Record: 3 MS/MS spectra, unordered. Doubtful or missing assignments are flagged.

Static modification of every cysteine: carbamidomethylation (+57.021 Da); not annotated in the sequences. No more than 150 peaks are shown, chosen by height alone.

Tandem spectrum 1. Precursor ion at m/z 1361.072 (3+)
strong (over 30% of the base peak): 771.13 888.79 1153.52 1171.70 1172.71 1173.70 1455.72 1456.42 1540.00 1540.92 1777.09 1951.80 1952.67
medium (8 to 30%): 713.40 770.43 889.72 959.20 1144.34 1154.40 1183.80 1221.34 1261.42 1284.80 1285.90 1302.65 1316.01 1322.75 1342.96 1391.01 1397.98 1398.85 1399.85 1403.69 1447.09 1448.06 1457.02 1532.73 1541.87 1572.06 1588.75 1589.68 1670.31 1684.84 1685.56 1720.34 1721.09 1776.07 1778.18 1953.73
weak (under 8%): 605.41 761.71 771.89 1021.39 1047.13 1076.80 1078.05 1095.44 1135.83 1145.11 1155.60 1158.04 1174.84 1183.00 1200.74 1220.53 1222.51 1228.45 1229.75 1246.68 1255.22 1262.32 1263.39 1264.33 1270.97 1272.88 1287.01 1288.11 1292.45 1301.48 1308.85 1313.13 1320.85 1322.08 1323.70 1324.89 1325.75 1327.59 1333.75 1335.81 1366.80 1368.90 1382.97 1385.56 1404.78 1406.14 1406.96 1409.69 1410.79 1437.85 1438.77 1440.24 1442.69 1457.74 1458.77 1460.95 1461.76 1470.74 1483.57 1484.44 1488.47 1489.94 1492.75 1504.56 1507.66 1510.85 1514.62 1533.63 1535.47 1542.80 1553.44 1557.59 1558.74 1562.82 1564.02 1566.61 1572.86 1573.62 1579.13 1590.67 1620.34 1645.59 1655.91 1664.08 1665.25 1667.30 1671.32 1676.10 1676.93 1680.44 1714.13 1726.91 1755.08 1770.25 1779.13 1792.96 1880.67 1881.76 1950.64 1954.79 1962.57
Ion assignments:
y7: 713.40
y11: 1171.70
y12: 1284.80
y13: 1397.98
y17: 1776.07
y17(2+): 888.79
y30(2+): 1572.06
y32(2+): 1670.31
y33(2+): 1720.34
b14: 1457.74
b22(2+): 1153.52
b26(2+): 1342.96
b28(2+): 1455.72
b32(2+): 1684.84
b28-18(2+): 1447.09
y11 iso1: 1172.71
y12 iso1: 1285.90
y13 iso1: 1398.85
b14 iso1: 1458.77
y17 iso1: 1777.09
Suggested sequence: VLQTTVTPVPARPPAAAEYEN[Deamidated]VPPALLLPPYTPGPDTVK
Confidence: likely

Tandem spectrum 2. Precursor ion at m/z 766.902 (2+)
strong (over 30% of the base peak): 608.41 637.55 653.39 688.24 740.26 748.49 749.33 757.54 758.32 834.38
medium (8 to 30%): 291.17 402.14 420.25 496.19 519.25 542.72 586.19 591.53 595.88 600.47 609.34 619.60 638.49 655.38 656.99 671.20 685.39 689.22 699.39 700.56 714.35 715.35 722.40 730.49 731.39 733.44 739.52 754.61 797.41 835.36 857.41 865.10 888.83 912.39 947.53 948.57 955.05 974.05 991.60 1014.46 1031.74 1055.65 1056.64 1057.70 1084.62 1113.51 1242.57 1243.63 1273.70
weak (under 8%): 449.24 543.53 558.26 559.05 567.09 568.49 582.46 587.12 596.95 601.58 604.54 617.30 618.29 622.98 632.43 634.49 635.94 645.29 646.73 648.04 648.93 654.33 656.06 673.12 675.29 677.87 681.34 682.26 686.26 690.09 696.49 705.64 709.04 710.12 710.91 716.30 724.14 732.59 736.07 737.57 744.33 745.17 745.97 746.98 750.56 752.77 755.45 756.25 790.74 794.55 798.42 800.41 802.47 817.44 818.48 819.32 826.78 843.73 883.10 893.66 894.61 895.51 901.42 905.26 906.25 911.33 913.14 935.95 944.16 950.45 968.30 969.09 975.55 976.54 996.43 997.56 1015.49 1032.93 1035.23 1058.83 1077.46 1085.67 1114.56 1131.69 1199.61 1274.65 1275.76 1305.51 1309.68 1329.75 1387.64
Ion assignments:
y3: 291.17
y4: 420.25
y5: 519.25
y6: 632.43
y7: 733.44
y8: 834.38
y9: 947.53
y10: 1084.62
y10(2+): 542.72
y11: 1199.61
y11(2+): 600.47
b4: 449.24
b5: 586.19
b6: 699.39
b7: 800.41
b8: 901.42
b9: 1014.46
b10: 1113.51
b11: 1242.57
b12: 1329.75
y4-18: 402.14
y7-18: 715.35
y8-17: 817.44
b6-18: 681.34
b9-18: 996.43
a5: 558.26
precursor-18(2+): 757.54
b5 iso1: 587.12
y8 iso1: 835.36
y9 iso1: 948.57
b9 iso1: 1015.49
b10 iso1: 1114.56
b11 iso1: 1243.63
Suggested sequence: YGLN[Deamidated]HITTLVESGK
Confidence: near certain
Protein: 60S ribosomal protein L7a (CHLRE_12g529651v5, A0A2K3D4Q4)

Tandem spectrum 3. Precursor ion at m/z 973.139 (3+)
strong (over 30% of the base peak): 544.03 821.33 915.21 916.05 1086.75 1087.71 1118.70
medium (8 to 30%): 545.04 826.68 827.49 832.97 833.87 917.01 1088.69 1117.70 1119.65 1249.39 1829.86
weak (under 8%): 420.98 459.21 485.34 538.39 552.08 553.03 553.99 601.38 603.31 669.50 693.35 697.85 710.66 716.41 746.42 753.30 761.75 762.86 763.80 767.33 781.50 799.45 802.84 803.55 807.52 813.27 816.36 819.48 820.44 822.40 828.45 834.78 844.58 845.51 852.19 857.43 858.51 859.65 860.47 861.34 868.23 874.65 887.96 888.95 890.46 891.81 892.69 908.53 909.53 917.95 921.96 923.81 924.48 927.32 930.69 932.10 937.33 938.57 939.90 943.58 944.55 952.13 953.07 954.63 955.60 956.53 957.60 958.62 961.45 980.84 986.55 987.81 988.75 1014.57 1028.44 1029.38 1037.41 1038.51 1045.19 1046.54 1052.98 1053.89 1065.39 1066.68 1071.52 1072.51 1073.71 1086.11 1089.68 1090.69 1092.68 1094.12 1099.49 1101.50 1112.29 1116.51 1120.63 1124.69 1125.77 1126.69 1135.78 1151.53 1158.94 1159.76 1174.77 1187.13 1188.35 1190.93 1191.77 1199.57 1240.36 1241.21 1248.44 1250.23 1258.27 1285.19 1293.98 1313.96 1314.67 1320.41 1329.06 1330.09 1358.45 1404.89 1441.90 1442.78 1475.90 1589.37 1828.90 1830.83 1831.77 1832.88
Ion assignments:
b22(2+): 859.65
b23(2+): 916.05
b26(2+): 1086.75
b24-18(2+): 955.60
Suggested sequence: M[Oxidation]AAAGAGTSGSGAGGAAAAALELPEDVQAQLST
Confidence: toss-up

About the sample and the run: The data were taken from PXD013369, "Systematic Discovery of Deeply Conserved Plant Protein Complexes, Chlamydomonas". The specimen is from Chlamydomonas reinhardtii. Peptides were produced with trypsin as the protease. MS2 resolution: low (0.5 m/z tolerance).